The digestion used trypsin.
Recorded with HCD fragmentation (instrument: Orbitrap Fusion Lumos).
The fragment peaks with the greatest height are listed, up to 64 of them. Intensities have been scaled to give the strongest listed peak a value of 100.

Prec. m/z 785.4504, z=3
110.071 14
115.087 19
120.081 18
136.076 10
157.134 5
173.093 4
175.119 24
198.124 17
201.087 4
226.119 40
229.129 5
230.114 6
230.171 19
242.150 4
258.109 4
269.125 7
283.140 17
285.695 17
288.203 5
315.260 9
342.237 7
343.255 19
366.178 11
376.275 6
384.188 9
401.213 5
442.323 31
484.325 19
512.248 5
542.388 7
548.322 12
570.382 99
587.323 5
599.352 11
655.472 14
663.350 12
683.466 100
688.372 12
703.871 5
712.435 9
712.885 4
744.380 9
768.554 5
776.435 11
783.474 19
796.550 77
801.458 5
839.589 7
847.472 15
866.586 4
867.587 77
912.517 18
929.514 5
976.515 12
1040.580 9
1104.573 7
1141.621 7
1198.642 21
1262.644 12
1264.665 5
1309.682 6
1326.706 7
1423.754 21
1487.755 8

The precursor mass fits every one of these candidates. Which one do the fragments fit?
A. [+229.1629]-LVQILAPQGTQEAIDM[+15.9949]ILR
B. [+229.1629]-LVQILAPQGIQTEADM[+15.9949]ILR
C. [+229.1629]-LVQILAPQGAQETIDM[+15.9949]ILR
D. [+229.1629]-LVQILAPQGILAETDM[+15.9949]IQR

A. Matching the b and y ions to the spectrum gives 17 for A, 13 for B, 14 for C and 10 for D.

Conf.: secure, 99%
Peak labels:
173.093 int EA-CO
175.119 y1
198.124 int PQ-CO
201.087 int EA
226.119 int PQ
230.114 int TQ
230.171 whole tag
242.150 int QI
258.109 int QE
283.140 int PQG
288.203 y2
315.260 a1
343.255 b1
384.188 int PQGT
442.323 b2
484.325 y4-CH4SO
512.248 int PQGTQ
542.388 a3
548.322 y4
570.382 b3
599.352 y5-CH4SO
655.472 a4
663.350 y5
683.466 b4
712.435 y6-CH4SO
744.380 y13++
768.554 a5
776.435 y6
783.474 y7-CH4SO
796.550 b5
839.589 a6
847.472 y7
867.587 b6
912.517 y8-CH4SO
976.515 y8
1040.580 y9-CH4SO
1104.573 y9
1141.621 y10-CH4SO
1198.642 y11-CH4SO
1262.644 y11
1326.706 y12-CH4SO
1423.754 y13-CH4SO
1487.755 y13